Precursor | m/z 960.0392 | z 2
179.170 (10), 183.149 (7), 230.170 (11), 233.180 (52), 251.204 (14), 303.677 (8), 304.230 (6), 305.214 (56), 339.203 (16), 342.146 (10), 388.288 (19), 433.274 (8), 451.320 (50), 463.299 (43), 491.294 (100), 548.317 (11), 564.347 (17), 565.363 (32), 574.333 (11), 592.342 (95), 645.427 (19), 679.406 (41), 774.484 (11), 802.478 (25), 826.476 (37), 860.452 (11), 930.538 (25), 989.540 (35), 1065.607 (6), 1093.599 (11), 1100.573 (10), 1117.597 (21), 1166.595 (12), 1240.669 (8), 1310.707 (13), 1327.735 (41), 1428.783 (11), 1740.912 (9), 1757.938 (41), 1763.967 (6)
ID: [+304.2071]-WTPIQYFNNK[+304.2071]
Probability correct: 99%
Mods: a TMTpro tag on the N-terminus and a TMTpro tag on K10
Chemical formula: C79[13C]14H137N17[15N]4O22
Explained intensity: 74%
Cleavages seen: 8 of 9
Protein: Unconventional myosin-If (MYO1F, O00160)
Position in protein: 433-442
Neutral mass: 1918.064 Da
Matched peaks: 305.214: cleaved tag, 339.203: internal-PIQ, 451.320: y1, 463.299: a1, 491.294: b1, 564.347: a2, 565.363: y2, 574.333: b2-H2O, 592.342: b2, 679.406: y3, 774.484: a4, 802.478: b4, 826.476: y4, 930.538: b5, 989.540: y5, 1065.607: a6, 1093.599: b6, 1100.573: y6-NH3, 1117.597: y6, 1240.669: b7, 1310.707: y8-NH3, 1327.735: y8, 1428.783: y9

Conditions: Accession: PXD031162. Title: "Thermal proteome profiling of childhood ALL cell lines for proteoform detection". Organism(s): Homo sapiens. Proteins were proteolysed with trypsin. Recorded with HCD fragmentation (instrument: Q Exactive HF).